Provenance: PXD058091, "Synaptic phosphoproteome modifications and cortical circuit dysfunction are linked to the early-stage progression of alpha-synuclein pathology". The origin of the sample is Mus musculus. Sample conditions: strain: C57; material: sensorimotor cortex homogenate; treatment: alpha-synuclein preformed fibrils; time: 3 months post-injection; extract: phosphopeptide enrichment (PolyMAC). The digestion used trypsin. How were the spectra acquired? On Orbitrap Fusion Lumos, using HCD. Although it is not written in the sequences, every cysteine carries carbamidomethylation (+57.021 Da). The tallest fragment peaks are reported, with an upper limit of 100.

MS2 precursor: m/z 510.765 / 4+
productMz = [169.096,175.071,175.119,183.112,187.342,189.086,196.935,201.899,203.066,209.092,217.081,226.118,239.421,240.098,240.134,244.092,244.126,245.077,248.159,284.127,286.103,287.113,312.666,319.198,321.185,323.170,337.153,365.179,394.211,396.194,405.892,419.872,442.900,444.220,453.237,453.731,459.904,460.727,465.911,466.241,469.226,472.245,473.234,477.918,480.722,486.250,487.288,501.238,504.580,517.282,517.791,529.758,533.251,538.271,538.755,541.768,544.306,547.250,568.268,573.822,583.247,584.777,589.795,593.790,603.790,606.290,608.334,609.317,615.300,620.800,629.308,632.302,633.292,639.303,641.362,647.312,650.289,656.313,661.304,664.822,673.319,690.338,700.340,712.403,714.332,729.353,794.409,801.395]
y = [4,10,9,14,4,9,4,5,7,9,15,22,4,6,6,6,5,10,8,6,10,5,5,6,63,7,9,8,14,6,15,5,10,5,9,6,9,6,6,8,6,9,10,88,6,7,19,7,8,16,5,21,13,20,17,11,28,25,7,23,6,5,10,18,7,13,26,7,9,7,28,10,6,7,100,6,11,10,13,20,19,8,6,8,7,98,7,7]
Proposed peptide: KDTQAEKQEQAAAPGPAATK (prob. 0.99)
Monoisotopic mass: 2039.0283 Da
Explained intensity: 38%
Cleavages seen: 13 of 19
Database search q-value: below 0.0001
Source protein: Cell cycle exit and neuronal differentiation protein 1 (Cend1, Q9JKC6)
Location: 42-61
Order taken from the database: K1-D2, T3-Q4, A5-E6, Q8-E9, P16-A17, T19-K20
Fragment ions:
226.118: b2-H2O
240.134: int AAP
244.126: b2
248.159: y2
312.666: y7-NH3++
319.198: y3
321.185: y7++
323.170: int APGP
394.211: int PGPAA
396.194: b10+++
419.872: b11+++
473.234: b4
487.288: y5
529.758: b9++
544.306: y6
584.777: b10-H2O++
593.790: b10++
620.800: b11-NH3++
629.308: b11++
641.362: y7
656.313: b12-NH3++
664.822: b12++
673.319: b6
700.340: b13++
712.403: y8
801.395: b7